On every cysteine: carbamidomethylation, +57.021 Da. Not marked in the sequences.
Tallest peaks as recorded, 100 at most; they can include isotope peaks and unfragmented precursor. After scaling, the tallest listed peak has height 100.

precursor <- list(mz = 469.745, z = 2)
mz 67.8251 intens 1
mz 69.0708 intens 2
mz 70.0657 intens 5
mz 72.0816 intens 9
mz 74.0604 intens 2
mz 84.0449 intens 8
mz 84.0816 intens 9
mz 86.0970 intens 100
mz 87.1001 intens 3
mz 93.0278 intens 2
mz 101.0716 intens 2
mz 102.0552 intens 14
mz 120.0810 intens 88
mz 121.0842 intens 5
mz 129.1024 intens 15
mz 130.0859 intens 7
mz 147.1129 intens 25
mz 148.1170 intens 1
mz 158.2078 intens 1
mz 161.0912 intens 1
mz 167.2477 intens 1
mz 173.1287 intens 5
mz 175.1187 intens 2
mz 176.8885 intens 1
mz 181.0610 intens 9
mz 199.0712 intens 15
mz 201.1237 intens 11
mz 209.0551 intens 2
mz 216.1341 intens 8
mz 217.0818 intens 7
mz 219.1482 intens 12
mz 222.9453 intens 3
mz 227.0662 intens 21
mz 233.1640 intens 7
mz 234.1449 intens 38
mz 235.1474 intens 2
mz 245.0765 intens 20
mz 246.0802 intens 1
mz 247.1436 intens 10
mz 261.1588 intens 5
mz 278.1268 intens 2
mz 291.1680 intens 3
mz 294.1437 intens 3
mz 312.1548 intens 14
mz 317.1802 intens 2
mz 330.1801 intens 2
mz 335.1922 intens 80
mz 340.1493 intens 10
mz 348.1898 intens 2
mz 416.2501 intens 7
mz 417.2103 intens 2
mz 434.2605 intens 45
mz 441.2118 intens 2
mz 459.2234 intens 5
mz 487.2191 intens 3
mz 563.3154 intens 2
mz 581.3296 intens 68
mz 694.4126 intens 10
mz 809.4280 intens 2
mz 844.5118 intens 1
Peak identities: 147.11 y1 +K, 234.14 y2 +S, 335.19 y3 +T, 434.26 y4 +V, 581.33 y5 +F, 291.17 y5 2+, 694.41 y6 +I, 245.08 b2 +ED, 129.10 y1-H2O, 130.09 y1-NH3, 216.13 y2-H2O, 317.18 y3-H2O, 416.25 y4-H2O, 563.32 y5-H2O, 227.07 b2-H2O, 340.15 b3-H2O, 487.22 b4-H2O, 102.06 a1, 217.08 a2, 173.13 internal VT-CO, 201.12 internal VT, 219.15 internal FV-CO, 233.16 internal IF-CO, 247.14 internal FV, 261.16 internal IF, 330.18 internal FVT-H2O, 348.19 internal FVT, 72.08 V immonium, 74.06 T immonium, 84.04 E-H2O immonium, 84.08 K-NH3 immonium, 86.10 L/I immonium, 120.08 F immonium, 87.10 L/I immonium 13C, 121.08 F immonium 13C, 148.12 y1 13C, 235.15 y2 13C, 246.08 b2 13C
Peptide matches:
1. EDIFVTSK: 99%
Chemical formula: C42H67N9O15 | Monoisotopic mass: 937.4757 Da | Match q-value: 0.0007 | Observed mass: 937.475 Da

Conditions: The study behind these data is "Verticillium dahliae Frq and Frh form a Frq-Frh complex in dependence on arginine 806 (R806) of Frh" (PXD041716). The sample material stems from Verticillium dahliae JR2. Sample details: strain: JR2; material: mycelium; medium: simulated xylem medium; time: 2 days; extract: GFP pull-down eluate. Protein digestion was performed with trypsin. Instrument used: Q Exactive HF. Where isotope peaks gave a fragment's charge, it was converted to its singly charged m/z.